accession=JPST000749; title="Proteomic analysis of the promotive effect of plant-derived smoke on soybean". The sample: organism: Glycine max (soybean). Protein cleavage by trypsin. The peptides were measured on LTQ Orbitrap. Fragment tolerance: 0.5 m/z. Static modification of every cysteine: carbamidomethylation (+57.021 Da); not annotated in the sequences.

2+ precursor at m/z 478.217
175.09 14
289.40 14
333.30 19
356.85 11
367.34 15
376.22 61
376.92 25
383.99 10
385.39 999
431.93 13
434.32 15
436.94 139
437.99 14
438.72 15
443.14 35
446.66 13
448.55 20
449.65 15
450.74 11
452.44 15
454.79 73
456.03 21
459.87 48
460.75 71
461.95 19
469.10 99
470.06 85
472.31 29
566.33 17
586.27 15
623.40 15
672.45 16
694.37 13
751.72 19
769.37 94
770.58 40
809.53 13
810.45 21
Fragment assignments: y6-H2O^2+ (376.22), y6^2+ (385.39), y7^2+ (443.14), parent-H2O^2+ (469.10), y6 (769.37)
Matches:
- ADPSHWDK - secure, 98%
Calculated mass: 954.4195 Da
Matched intensity: 59%
Bonds covered: 2 of 7
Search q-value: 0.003
Stretches of unproven order: P3-K8